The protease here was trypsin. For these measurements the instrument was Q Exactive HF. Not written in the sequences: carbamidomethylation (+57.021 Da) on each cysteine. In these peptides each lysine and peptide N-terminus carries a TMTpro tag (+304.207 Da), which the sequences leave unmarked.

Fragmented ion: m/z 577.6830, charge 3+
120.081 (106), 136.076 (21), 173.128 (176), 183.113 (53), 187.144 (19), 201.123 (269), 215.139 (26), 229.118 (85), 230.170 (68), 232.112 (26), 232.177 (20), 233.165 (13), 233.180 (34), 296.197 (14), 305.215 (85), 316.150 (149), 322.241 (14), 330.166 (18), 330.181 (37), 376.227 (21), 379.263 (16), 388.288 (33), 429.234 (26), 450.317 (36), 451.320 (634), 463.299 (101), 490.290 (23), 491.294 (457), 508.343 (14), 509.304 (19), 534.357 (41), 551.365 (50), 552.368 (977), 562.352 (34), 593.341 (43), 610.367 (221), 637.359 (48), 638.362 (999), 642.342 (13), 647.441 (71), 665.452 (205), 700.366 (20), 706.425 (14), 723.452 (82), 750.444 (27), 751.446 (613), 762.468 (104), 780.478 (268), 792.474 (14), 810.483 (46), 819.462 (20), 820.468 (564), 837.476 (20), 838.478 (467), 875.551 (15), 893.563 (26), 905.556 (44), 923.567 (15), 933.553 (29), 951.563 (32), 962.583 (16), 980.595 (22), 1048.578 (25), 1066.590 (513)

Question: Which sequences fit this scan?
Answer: WFLSLDLTK
Estimated confidence: 99%

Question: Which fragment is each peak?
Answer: 638.362 b2; 552.368 y2; 451.320 y1; 751.446 b3; 820.468 b4-H2O; 1066.590 b6; 838.478 b4; 491.294 b1; 201.123 int(LS); 780.478 y4; 610.367 a2; 665.452 y3; 173.128 int(LS-CO); 316.150 int(SLD); 120.081 Imm-F; 762.468 y4-H2O; 463.299 a1; 229.118 int(LD); 305.215 cleaved tag; 723.452 a3; 647.441 y3-H2O; 183.113 int(LS-H2O); 810.483 a4; 534.357 y2-H2O; 951.563 b5; 933.553 b5-H2O; 893.563 y5; 215.139 int(LT); 429.234 int(LSLD); 1048.578 b6-H2O; 980.595 y6; 187.144 int(LT-CO); 330.166 int(DLT); 962.583 y6-H2O; 875.551 y5-H2O; 923.567 a5

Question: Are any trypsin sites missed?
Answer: None.